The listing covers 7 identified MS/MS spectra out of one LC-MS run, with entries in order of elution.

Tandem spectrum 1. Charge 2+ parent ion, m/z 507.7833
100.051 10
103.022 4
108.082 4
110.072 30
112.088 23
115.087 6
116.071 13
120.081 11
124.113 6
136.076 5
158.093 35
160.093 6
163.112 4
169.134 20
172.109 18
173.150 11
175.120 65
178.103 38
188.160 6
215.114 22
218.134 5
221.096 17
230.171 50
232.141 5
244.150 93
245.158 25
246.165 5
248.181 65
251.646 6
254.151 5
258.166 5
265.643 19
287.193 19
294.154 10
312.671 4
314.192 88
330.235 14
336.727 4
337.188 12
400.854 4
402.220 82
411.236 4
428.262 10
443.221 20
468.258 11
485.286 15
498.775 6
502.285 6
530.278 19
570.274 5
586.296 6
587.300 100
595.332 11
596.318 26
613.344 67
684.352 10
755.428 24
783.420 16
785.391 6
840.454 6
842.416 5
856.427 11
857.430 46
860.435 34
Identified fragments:
112.088: imm(R-NH3)
158.093: y(1)-NH3
175.120: y(1)
215.114: y(2)-NH3
230.171: cleaved tag
232.141: y(2)
254.151: internal-GPV
287.193: b(1)
402.220: b(2)
411.236: y(4)-NH3
428.262: y(4)
468.258: y(5)-NH3
485.286: y(5)
498.775: parent-H2O^2+
502.285: a(3)
530.278: b(3)
570.274: b(4)-NH3
587.300: b(4)
596.318: y(6)-NH3
613.344: y(6)
684.352: b(5)
755.428: a(6)
783.420: b(6)
Candidates, best first:
  [TMT6plex]-GDQGPVGR - secure
Modifications: a TMT 6/10/11-plex tag on the N-terminus
Chemical formula: C39[13C]4H72N13[15N]O14
Monoisotopic mass: 1013.5457 Da
Error: +6.3 ppm
Intensity explained: 47%
Backbone bonds with an ion: 7 of 7
Species: Mus musculus
Order not shown by the fragments: none

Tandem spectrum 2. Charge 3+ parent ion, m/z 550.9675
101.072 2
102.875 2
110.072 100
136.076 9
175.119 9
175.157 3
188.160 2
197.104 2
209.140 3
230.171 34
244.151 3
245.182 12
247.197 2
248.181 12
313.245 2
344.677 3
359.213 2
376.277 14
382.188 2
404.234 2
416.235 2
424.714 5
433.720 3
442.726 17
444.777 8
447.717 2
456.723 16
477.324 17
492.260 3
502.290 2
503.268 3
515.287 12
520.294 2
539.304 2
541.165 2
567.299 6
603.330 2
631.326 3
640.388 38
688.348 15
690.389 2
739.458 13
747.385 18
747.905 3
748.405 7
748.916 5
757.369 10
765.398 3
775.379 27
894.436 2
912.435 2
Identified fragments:
101.072: imm(Q)
110.072: imm(H)
136.076: imm(Y)
230.171: cleaved tag
359.213: b(1)
376.277: y(1)
416.235: b(2)
447.717: b(7)-H2O^2+
456.723: b(7)^2+
477.324: y(2)
503.268: b(3)
603.330: a(4)
631.326: b(4)
640.388: y(3)
688.348: b(5)
739.458: y(4)
747.385: a(6)
757.369: b(6)-H2O
775.379: b(6)
894.436: b(7)-H2O
912.435: b(7)
Candidates, best first:
  [TMT6plex]-EGSQGSHVYTK[TMT6plex] - secure
Modifications: a TMT 6/10/11-plex tag on the N-terminus and a TMT 6/10/11-plex tag on K11
Chemical formula: C66[13C]8H117N17[15N]2O23
Monoisotopic mass: 1649.8779 Da
Error: +1.7 ppm
Intensity explained: 70%
Backbone bonds with an ion: 10 of 10
Species: Bos taurus
Order not shown by the fragments: none

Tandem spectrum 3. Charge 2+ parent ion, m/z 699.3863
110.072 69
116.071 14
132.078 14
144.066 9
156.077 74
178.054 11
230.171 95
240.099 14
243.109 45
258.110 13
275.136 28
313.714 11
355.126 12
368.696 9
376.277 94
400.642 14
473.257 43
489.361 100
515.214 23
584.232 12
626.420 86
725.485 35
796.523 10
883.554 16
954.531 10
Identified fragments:
110.072: imm(H)
116.071: a(1)
144.066: b(1)
230.171: cleaved tag
240.099: b(2)-H2O
243.109: internal-NQ
258.110: b(2)
376.277: y(1)
489.361: y(2)
515.214: b(4)
584.232: b(5)-H2O
626.420: y(3)
725.485: y(4)
796.523: y(5)
883.554: y(6)
Candidates, best first:
  [Acetyl]-TNQESAVHLK[TMT6plex] - secure
Modifications: acetylation on the N-terminus and a TMT 6/10/11-plex tag on K10
Chemical formula: C57[13C]4H101N16[15N]O20
Monoisotopic mass: 1396.7513 Da
Error: +4.8 ppm
Intensity explained: 74%
Backbone bonds with an ion: 8 of 9
Species: Mus musculus
Order not shown by the fragments: Q3-E4

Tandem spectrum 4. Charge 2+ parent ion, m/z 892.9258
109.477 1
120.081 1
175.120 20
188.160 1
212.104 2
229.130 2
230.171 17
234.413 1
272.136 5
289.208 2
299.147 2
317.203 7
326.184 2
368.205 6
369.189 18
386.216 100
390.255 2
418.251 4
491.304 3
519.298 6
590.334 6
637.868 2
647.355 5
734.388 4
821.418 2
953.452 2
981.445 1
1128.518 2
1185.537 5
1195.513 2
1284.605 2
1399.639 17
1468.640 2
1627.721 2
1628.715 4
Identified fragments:
120.081: imm(F)
175.120: y(1)
212.104: internal-PN
230.171: cleaved tag
272.136: y(2)-NH3
289.208: a(1)
317.203: b(1)
368.205: y(3)-H2O
369.189: y(3)-NH3
386.216: y(3)
390.255: a(2)
418.251: b(2)
491.304: a(3)
519.298: b(3)
590.334: b(4)
647.355: b(5)
734.388: b(6)
821.418: b(7)
953.452: a(8)
981.445: b(8)
1128.518: b(9)
1185.537: b(10)
1195.513: y(11)
1284.605: b(11)
1399.639: b(12)
1468.640: y(14)
Candidates, best first:
  [TMT6plex]-STTAGSSC[Carbamidomethyl]FGVDPNR - secure
Modifications: a TMT 6/10/11-plex tag on the N-terminus and carbamidomethylation on C8
Chemical formula: C70[13C]4H118N21[15N]O27S
Monoisotopic mass: 1783.8362 Da
Error: +0.5 ppm
Intensity explained: 94%
Backbone bonds with an ion: 13 of 14
Species: Mus musculus
Order not shown by the fragments: P13-N14

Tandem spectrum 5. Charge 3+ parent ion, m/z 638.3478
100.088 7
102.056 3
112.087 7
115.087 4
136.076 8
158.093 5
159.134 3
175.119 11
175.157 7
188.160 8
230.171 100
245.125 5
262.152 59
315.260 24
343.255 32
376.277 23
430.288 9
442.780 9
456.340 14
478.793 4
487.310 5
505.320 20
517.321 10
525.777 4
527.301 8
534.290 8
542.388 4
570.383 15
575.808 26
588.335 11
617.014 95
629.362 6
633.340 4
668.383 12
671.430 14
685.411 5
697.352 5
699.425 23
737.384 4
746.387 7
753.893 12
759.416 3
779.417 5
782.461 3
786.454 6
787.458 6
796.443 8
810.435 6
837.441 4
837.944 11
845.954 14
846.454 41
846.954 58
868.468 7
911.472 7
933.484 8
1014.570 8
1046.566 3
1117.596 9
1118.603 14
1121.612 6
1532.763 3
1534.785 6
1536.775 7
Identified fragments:
102.056: imm(E)
112.087: imm(R-NH3)
136.076: imm(Y)
230.171: cleaved tag
315.260: a(1)
343.255: b(1)
376.277: y(1)
456.340: b(2)
487.310: y(2)-H2O
505.320: y(2)
525.777: y(6)-NH3^2+
534.290: y(6)^2+
542.388: a(3)
570.383: b(3)
617.014: parent-CH4SO^3+
668.383: y(3)
671.430: a(4)
699.425: b(4)
779.417: y(4)-NH3
782.461: b(5)-CH4SO
796.443: y(4)
846.454: b(5)
911.472: y(5)
1117.596: b(7)
Candidates, best first:
  [TMT6plex]-ILNEM[Oxidation]RDQYEK[TMT6plex] - secure
Modifications: a TMT 6/10/11-plex tag on the N-terminus, oxidation on M5 and a TMT 6/10/11-plex tag on K11
Chemical formula: C77[13C]8H139N19[15N]2O26S
Monoisotopic mass: 1912.0130 Da
Error: +4.5 ppm
Intensity explained: 55%
Backbone bonds with an ion: 10 of 10
Order not shown by the fragments: none

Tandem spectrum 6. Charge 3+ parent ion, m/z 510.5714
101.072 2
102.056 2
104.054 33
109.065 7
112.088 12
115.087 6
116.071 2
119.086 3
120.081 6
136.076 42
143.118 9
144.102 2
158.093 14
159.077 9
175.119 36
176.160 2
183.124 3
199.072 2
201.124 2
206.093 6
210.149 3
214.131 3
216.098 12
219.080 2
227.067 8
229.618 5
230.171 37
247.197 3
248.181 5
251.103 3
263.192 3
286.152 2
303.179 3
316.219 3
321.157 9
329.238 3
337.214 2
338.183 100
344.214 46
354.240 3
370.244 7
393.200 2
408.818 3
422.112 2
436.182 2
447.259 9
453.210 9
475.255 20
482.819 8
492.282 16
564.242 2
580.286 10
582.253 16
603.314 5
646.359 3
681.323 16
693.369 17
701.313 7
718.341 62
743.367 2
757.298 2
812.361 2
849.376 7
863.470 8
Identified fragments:
101.072: imm(Q)
102.056: imm(E)
104.054: imm(M)
112.088: imm(R-NH3)
136.076: imm(Y)
158.093: y(1)-NH3
175.119: y(1)
230.171: cleaved tag
316.219: a(1)
321.157: y(2)-NH3
338.183: y(2)
344.214: b(1)
436.182: y(3)-NH3
447.259: a(2)
453.210: y(3)
475.255: b(2)
564.242: y(4)-H2O
582.253: y(4)
603.314: b(3)
681.323: y(5)
701.313: b(4)-NH3
718.341: b(4)
812.361: y(6)
849.376: b(5)
Candidates, best first:
  [TMT6plex]-NMQDMVEDYR - secure
Modifications: a TMT 6/10/11-plex tag on the N-terminus
Chemical formula: C60[13C]4H101N16[15N]O22S2
Monoisotopic mass: 1528.6853 Da
Error: +4.6 ppm
Intensity explained: 71%
Backbone bonds with an ion: 9 of 9
Species: Homo sapiens
Order not shown by the fragments: none

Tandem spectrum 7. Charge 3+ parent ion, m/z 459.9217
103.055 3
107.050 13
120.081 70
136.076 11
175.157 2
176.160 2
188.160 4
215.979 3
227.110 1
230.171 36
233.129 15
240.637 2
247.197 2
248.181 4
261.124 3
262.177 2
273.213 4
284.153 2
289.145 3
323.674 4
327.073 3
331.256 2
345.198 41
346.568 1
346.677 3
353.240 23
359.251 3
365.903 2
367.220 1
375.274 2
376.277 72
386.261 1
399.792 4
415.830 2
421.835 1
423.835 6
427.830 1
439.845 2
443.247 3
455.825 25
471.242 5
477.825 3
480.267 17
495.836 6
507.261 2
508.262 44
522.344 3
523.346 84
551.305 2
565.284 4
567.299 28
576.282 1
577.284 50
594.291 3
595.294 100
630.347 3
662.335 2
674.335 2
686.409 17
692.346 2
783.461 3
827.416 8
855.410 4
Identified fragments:
120.081: imm(F)
136.076: imm(Y)
230.171: cleaved tag
233.129: internal-PY-CO
261.124: internal-PY
262.177: y(2)^2+
345.198: b(1)
359.251: y(1)-NH3
376.277: y(1)
480.267: a(2)
508.262: b(2)
523.346: y(2)
567.299: a(3)
577.284: b(3)-H2O
595.294: b(3)
674.335: b(4)-H2O
686.409: y(3)
692.346: b(4)
783.461: y(4)
827.416: a(5)
855.410: b(5)
Candidates, best first:
  [TMT6plex]-DYSPYFK[TMT6plex] - secure
Modifications: a TMT 6/10/11-plex tag on the N-terminus and a TMT 6/10/11-plex tag on K7
Chemical formula: C61[13C]8H98N10[15N]2O17
Monoisotopic mass: 1376.7382 Da
Error: +3.7 ppm
Intensity explained: 79%
Backbone bonds with an ion: 6 of 6
Order not shown by the fragments: none

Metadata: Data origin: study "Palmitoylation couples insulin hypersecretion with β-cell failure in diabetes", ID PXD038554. organism=Mus musculus. Sample conditions: material: pancreatic islets; extract: acyl-RAC palmitoylated protein enrichment. Peptides were produced with trypsin as the protease. Mass spectrometer used: Q Exactive HF.